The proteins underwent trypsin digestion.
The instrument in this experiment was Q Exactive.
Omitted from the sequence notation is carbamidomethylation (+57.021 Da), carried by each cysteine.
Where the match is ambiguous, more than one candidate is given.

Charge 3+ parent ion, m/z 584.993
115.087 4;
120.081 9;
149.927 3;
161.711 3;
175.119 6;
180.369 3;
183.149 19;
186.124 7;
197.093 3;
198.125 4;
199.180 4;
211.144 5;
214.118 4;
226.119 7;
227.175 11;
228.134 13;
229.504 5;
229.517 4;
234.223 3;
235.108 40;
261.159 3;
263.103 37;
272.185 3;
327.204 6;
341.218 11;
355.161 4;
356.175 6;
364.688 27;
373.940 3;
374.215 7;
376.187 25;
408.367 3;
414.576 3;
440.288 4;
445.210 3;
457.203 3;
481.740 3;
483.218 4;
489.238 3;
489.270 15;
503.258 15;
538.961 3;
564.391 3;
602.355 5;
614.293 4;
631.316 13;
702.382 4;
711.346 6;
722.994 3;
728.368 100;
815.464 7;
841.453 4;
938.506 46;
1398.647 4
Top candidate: DFILLNVPIPQEQAR, firm, 99%
Formula: C80H129N21O23
Calculated mass: 1751.9570 Da
Backbone bonds with an ion: 11 of 14
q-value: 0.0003
Explained peaks:
120.081 → imm(F)
175.119 → y1
183.149 → internal PI-CO
186.124 → internal NV-CO
198.125 → internal PQ-CO
199.180 → internal IL-CO
211.144 → internal PI
214.118 → internal NV
226.119 → internal PQ
227.175 → internal IL
228.134 → internal LN
235.108 → a2
261.159 → internal FI
263.103 → b2
327.204 → internal LNV
341.218 → internal LLN
355.161 → internal PQE
356.175 → y6-NH3^2
364.688 → y6^2
374.215 → y3
376.187 → b3
440.288 → internal LLNV
457.203 → internal QEQA
483.218 → internal PQEQ
489.270 → b4
503.258 → y4
602.355 → b5
614.293 → y5-NH3
631.316 → y5
711.346 → y6-NH3
728.368 → y6
815.464 → b7
841.453 → y7
938.506 → y8